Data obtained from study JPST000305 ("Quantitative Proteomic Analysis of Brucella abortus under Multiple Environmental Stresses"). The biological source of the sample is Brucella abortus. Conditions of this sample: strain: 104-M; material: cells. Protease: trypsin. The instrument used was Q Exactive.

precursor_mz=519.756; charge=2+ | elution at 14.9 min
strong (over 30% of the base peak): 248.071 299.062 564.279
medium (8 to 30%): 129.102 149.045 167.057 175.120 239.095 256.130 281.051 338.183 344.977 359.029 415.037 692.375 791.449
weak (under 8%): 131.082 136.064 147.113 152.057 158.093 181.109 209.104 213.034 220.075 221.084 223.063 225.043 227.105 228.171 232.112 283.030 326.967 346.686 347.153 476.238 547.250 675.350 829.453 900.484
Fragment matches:
mz,ion
564.279,y4
248.071,b2
692.375,y5
791.449,y6
338.183,y2
175.120,y1
476.238,y7^2+
547.250,y4-NH3
220.075,a2
675.350,y5-NH3
158.093,y1-NH3
Putative peptide: SC(cam)VKPEYR (0.99)
Chemical formula: C44H71N13O14S; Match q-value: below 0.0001; Protein: L-ornithine N(alpha)-acyltransferase (olsB, Q2YNY9); Residues: 136-143; Observed mass: 1037.497 Da; Order taken from the database: P5-E6